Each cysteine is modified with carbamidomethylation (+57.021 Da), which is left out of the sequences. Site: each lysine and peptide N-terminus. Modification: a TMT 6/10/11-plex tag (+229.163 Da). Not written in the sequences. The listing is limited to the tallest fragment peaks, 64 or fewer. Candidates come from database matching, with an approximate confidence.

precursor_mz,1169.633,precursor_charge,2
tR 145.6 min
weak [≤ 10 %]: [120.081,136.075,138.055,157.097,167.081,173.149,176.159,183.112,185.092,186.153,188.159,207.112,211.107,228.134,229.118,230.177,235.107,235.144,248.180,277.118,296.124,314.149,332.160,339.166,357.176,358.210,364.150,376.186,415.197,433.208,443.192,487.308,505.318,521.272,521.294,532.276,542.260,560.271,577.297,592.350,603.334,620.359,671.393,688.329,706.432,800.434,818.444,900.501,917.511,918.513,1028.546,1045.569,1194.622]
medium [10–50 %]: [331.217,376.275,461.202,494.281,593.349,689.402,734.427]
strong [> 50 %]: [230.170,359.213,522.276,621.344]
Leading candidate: EYVLPSFEVQVEPSEK
How sure: 0.99
Modified residues: only the fixed ones | Elemental formula: C102[13C]8H170N20[15N]2O33 | Calculated monoisotopic mass: 2337.2510 Da | Explained intensity: 91% | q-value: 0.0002 | Measured neutral mass: 2337.251 Da | Order taken from the database: P5-S6, F7-E8
Interpreted peaks: 120.081 [imm(F)], 136.075 [imm(Y)], 157.097 [internal PS-CO], 167.081 [internal PS-H2O], 185.092 [internal PS], 207.112 [internal SF-CO], 211.107 [internal EV-H2O], 228.134 [internal VQ], 229.118 [internal EV], 230.170 [cleaved tag], 235.107 [internal SF], 277.118 [internal FE], 314.149 [internal PSF-H2O], 331.217 [a1+], 332.160 [internal PSF], 339.166 [internal EVQ-H2O], 357.176 [internal EVQ], 359.213 [b1+], 364.150 [internal SFE], 376.186 [internal FEV], 376.275 [y1+], 461.202 [internal PSFE], 487.308 [y2-H2O+], 494.281 [a2+], 505.318 [y2+], 522.276 [b2+], 560.271 [internal PSFEV], 592.350 [y3+], 593.349 [a3+], 603.334 [b3-H2O+], 621.344 [b3+], 671.393 [y4-H2O+], 688.329 [internal PSFEVQ], 689.402 [y4+], 706.432 [a4+], 734.427 [b4+], 800.434 [y5-H2O+], 818.444 [y5+], 900.501 [b6-H2O+], 917.511 [y6+], 918.513 [b6+], 1028.546 [y7-NH3+], 1045.569 [y7+], 1194.622 [b8+]

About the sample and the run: The sample was prepared from Sus scrofa domesticus. Sample details: material: lung tissue; tmt mix: control and hydrogen sulfide inhalation lung samples; fraction: fraction 4. Enzymatic digestion was performed using trypsin. The measurements used Orbitrap Fusion Lumos as the mass spectrometer and HCD for fragmentation.